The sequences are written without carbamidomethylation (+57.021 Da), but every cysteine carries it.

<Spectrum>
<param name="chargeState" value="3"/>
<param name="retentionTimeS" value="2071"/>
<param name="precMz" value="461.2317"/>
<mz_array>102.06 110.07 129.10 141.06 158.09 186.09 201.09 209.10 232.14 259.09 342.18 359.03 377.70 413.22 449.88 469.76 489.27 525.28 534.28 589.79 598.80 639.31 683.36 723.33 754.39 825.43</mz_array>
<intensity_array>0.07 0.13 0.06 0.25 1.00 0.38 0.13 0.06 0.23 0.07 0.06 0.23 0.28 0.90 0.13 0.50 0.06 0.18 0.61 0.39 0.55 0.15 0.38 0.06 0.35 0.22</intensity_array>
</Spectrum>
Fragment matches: 158.09: a2, 413.22: y8^2, 534.28: y10^2, 598.80: y11^2, 469.76: y9^2, 589.79: y11-H2O^2, 186.09: b2, 683.36: y6, 754.39: y7, 377.70: y7^2, 232.14: y2, 825.43: y8, 525.28: y10-H2O^2, 110.07: imm H, 201.09: internal AE, 102.06: imm E, 259.09: internal EE, 342.18: y6^2, 489.27: y4
Possible identities: {"NAEELAAGHKEGR": "very high, 99%"}
Mods: none
Molecular formula: C56H92N20O21
Matched intensity: 87%
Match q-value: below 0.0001
Protein match: Uncharacterized protein (PP_3703, Q88GL8)
Taxon: Pseudomonas putida
Stretches of unproven order: N1-A2, G8-H9, K10-E11, G12-R13

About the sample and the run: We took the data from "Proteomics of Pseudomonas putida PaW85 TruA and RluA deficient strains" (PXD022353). Taxonomy: Pseudomonas putida KT2440. Sample details: strain: PaW85 (KT2440 isogenic); material: whole cells; genotype: wild type; medium: M9 glucose + casamino acids; time: mid-log phase. Digestion protease: trypsin. Data acquired on LTQ Orbitrap XL.